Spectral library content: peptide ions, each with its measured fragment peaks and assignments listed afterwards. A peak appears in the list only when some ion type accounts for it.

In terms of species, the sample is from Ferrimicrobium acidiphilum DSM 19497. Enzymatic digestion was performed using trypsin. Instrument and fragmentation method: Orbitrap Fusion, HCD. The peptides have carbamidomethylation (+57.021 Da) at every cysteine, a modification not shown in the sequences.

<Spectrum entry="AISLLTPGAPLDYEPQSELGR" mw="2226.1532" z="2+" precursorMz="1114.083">
<m_z>157.132 185.128 226.119 254.150 272.161 296.199 314.206 357.252 367.234 385.245 415.253 470.334 498.327 581.365 599.379 702.343 786.413 806.476 814.901 865.421 915.454 1078.520 1105.076 1193.540 1403.681 1474.724 1531.745 1611.773 1628.790 1729.838 1842.933</m_z>
<abundance>3 3 3 4 3 2 4 2 11 11 2 2 4 7 7 8 20 5 16 7 3 15 2 7 45 6 10 4 100 15 3</abundance>
<label>"a2" "b2" "int PQ" "b3-H2O" "b3" "int ISL-H2O" "int ISL" "a4" "b4-H2O" "b4" "int SLLT" "a5" "b5" "b6-H2O" "b6" "y12++" "y7" "b9-H2O" "y15++" "y16++" "y8" "y9" "precursor-H2O++" "y10" "y12" "y13" "y14" "y15-NH3" "y15" "y16" "y17"</label>
</Spectrum>
Match confidence: 99%

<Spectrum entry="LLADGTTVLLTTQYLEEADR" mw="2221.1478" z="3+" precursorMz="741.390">
<m_z>199.181 227.175 230.113 490.222 619.271 732.356 753.405 771.426 884.500 895.418 1023.470 1124.531 1225.567 1451.748</m_z>
<abundance>42 31 23 23 45 67 38 50 30 100 42 51 47 23</abundance>
<label>"a2" "b2" "int TQ" "y4" "y5" "y6" "b8-H2O" "b8" "b9" "y7" "y8" "y9" "y10" "y12"</label>
</Spectrum>
Match confidence: 99%